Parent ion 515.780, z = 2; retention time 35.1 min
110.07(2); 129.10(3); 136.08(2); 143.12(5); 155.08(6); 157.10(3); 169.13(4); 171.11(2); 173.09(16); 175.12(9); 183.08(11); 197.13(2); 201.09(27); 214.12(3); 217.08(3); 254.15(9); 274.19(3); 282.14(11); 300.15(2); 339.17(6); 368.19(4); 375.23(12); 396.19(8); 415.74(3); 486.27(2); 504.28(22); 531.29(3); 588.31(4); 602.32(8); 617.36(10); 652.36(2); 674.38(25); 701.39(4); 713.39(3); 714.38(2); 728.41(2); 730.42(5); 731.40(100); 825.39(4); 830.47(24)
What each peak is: 175.12 y1; 274.19 y2; 375.23 y3; 504.28 y4; 617.36 y5; 674.38 y6; 731.40 y7; 830.47 y8; 415.74 y8++; 201.09 b2; 300.15 b3; 486.27 y4-H2O; 713.39 y7-H2O; 714.38 y7-NH3; 183.08 b2-H2O; 282.14 b3-H2O; 339.17 b4-H2O; 396.19 b5-H2O; 173.09 a2; 129.10 int(VG-CO); 143.12 int(AV-CO); 157.10 int(VG); 171.11 int(AV); 214.12 int(VGG)
Candidates, best first:
  EAVGGLQ[Deamidated]TVR (prob. 0.99)
PTMs: deamidation on Q7; Chemical formula: C43H75N13O16; Calculated monoisotopic mass: 1029.5455 Da; Intensity explained: 83%; Species: Homo sapiens; Observed mass: 1029.545 Da

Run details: The sample was prepared from Homo sapiens. Protease for the digest: trypsin. How were the ions fragmented? By HCD.